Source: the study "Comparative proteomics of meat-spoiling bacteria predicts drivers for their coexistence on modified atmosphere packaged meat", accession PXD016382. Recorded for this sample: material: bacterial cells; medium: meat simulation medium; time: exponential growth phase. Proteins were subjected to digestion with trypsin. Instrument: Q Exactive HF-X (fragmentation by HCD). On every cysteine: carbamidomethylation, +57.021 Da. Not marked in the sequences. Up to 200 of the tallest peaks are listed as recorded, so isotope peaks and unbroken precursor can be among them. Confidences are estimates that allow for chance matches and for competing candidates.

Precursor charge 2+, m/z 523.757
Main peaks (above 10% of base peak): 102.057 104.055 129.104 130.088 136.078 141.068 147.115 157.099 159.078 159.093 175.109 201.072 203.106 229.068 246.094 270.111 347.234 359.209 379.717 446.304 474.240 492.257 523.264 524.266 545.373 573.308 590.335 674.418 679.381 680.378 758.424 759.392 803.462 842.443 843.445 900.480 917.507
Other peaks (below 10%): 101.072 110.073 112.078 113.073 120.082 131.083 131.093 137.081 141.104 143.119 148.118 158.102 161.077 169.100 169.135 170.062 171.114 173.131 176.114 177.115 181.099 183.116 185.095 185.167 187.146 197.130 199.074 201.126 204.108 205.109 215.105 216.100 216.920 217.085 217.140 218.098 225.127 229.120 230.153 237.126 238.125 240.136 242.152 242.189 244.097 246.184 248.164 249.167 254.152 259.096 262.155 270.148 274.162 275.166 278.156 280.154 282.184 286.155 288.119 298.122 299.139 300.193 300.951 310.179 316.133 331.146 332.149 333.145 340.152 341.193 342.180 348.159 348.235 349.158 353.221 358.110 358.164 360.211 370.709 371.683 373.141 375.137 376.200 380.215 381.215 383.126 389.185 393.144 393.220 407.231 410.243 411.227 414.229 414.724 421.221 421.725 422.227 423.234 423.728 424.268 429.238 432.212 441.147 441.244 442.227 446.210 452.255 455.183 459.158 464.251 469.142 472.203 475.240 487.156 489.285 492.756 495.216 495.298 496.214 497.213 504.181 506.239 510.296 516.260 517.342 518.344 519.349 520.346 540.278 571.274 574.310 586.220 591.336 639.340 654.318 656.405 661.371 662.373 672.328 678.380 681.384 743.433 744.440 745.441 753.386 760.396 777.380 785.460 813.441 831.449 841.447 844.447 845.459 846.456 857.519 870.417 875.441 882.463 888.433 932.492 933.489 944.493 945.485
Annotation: 262.155: y2, 359.209: y3, 474.240: y4, 573.308: y5, 759.392: y6, 888.433: y7, 159.078: b2, 288.119: b3, 341.193: y3-H2O, 342.180: y3-NH3, 278.156: y5-H2O^2, 371.683: y6-NH3^2, 870.417: y7-H2O, 141.068: b2-H2O, 270.111: b3-H2O, 131.083: a2, 102.057: immonium E, 159.093: immonium W, 360.211: y3+i, 475.240: y4+i, 574.310: y5+i, 760.396: y6+i
Likeliest peptide: ASEWVDPSR [99%]
PTMs: none; Elemental formula: C45H67N13O16; Explained intensity: 16%; Bond coverage: 6 of 8; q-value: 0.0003; Protein match: Anaerobic ribonucleoside-triphosphate reductase (nrdD, A0A291BWD3); Species: Brochothrix thermosphacta; Precursor neutral mass: 1045.499 Da; Order not fixed by the main ion series: A1-S2, S8-R9
Likely also present: LSSPATLNSR (2+), giving 201.126: b2, 376.200: y3, 489.285: y4, 590.335: y5, 661.371: y6, 758.424: y7, 845.459: y8, 932.492: y9